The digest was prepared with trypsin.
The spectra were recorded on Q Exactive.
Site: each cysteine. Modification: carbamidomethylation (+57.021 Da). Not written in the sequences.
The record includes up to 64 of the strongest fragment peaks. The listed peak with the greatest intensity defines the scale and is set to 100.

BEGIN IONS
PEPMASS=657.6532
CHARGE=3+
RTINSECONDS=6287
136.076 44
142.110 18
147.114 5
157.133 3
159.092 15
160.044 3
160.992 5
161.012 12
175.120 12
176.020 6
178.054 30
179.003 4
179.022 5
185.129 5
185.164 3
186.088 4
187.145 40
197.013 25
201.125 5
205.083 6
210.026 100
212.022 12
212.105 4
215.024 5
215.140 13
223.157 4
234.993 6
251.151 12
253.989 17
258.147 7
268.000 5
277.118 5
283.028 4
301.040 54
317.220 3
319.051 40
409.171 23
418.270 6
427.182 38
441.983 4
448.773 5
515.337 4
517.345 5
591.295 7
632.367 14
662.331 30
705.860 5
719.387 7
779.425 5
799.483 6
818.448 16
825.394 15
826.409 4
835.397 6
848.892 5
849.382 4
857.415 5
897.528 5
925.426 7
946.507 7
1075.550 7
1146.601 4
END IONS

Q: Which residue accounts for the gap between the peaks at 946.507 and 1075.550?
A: The gap amounts to 129.043; the matching residue is glutamate (E) at residue mass 129.043.

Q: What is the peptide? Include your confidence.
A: HIPENAYAEQWDVTGLK, 0.90

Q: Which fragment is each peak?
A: 147.114: y1 +K; 317.220: y3 +GL; 418.270: y4 +T; 517.345: y5 +V; 632.367: y6 +D; 818.448: y7 +W; 946.507: y8 +Q; 1075.550: y9 +E; 1146.601: y10 +A; 251.151: b2 +HI; 591.295: b5 +PEN; 662.331: b6 +A; 825.394: b7 +Y; 201.125: y4-NH3^2+; 223.157: a2; 258.147: int(VTG); 136.076: imm Y; 159.092: imm W

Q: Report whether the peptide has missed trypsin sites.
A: It has none.

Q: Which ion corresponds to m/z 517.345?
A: Assignment for m/z 517.345: y5, i.e. the last 5 residues (VTGLK), charge 1+.

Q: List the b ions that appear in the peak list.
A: b2, b5, b6 and b7.

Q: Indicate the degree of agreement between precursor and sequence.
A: That is an error of -7.9 ppm, since the calculated m/z is 657.6584.